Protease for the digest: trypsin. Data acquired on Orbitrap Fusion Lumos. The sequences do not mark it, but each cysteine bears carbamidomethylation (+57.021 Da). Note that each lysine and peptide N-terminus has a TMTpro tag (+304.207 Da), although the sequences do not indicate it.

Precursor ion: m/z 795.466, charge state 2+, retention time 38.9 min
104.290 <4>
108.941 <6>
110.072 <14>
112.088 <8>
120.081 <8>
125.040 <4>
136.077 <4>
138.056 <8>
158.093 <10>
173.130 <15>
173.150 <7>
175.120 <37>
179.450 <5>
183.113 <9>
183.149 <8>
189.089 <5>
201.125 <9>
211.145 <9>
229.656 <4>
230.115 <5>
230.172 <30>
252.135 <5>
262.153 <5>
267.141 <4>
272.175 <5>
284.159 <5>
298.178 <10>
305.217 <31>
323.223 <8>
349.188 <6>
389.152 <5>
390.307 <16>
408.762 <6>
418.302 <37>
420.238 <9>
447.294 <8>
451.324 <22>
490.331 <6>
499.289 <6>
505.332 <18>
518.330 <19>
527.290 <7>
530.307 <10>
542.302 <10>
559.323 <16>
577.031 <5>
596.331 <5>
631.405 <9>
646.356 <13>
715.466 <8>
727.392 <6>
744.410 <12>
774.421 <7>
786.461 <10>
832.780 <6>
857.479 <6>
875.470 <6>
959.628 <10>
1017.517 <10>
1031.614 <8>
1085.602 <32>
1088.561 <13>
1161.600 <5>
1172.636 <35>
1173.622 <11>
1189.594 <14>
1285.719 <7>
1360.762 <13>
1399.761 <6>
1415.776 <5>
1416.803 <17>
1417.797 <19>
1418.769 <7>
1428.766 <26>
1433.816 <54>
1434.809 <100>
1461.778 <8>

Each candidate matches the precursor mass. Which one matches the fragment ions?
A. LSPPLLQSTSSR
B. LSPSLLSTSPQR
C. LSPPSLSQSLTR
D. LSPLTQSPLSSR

Option D. Matched b and y ions by option: 7 for A, 5 for B, 6 for C and 13 for D.

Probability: 99%
Fragment ions: 175.120: y1+ +R, 262.153: y2+ +S, 349.188: y3+ +S, 559.323: y5+ +PL, 646.356: y6+ +S, 774.421: y7+ +Q, 875.470: y8+ +T, 1085.602: y10+ +PL, 1172.636: y11+ +S, 418.302: b1+ +L, 505.332: b2+ +S, 715.466: b4+ +PL, 1031.614: b7+ +TQS, 158.093: y1-NH3+, 542.302: y5-NH3+, 390.307: a1+, 786.461: precursor-H2O++, 298.178: internal SPL, 527.290: internal PLTQS, 112.088: Imm-R-NH3, 305.217: intact tag